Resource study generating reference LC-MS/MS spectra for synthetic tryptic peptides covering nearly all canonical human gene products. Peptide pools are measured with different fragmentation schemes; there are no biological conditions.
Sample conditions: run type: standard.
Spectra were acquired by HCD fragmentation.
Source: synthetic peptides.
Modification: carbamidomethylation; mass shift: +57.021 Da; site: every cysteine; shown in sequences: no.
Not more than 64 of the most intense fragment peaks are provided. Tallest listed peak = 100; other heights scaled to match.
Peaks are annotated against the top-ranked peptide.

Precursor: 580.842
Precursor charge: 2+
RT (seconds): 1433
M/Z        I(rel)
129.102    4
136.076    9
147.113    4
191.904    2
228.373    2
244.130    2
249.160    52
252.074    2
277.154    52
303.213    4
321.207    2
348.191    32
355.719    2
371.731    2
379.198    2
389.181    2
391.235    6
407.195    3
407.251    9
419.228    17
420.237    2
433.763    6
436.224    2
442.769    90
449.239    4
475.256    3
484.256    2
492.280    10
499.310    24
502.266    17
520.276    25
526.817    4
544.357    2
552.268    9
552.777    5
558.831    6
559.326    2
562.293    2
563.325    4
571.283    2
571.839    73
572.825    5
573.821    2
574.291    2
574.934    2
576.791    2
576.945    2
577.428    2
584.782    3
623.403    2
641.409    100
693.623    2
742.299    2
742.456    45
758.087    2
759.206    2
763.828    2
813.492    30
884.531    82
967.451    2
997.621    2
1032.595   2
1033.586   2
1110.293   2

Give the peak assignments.
y1 +K 147.113
y2 +R 303.213
y4 +LQ 544.357
y5 +P 641.409
y5^2 321.207
y6 +T 742.456
y6^2 371.731
y7 +A 813.492
y7^2 407.251
y8 +A 884.531
y8^2 442.769
y9 +L 997.621
y9^2 499.310
b2 +YL 277.154
b3 +A 348.191
b4 +A 419.228
b5 +T 520.276
y1-H2O 129.102
y8-H2O^2 433.763
b5-H2O 502.266
a2 249.160
a4 391.235
a5 492.280
p-H2O^2 571.839
int(AAT) 244.130
immonium Y 136.076

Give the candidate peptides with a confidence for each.
YLAATPLQRK, near certain

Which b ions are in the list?
b2, b3, b4 and b5.

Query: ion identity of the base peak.
The peak at m/z 641.409 is assigned to y5, which represents the last 5 residues (PLQRK), charge 1+.